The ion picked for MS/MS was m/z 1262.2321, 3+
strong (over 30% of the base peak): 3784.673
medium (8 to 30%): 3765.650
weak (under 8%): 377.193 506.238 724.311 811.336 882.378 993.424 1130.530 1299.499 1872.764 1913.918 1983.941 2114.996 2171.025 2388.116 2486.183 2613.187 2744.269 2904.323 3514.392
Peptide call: ADGHMGNEFSTGLAVQALLAMGSQVQEC[Carbamidomethyl]ASSMEAMR
How sure: probable
Alternatives: none
Elemental formula: C154H250N46O55S5 | Mass error: -1.0 ppm | Explained intensity: 82% | Order not shown by the fragments: A1-L18, G22-V25, Q26-C28, S31-M32, A34-R36
Explained peaks:
- 3784.673: p
- 2486.183: b25
- 2114.996: b21
- 1983.941: b20
- 811.336: y7
- 724.311: y6
- 882.378: y8
- 377.193: y3
- 1299.499: y11
- 993.424: y18++
- 1872.764: y17
- 506.238: y4

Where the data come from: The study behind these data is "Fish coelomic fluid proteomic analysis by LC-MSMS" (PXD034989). Peptides were produced with trypsin as the protease. The mass spectrometer used for acquisition was timsTOF Pro.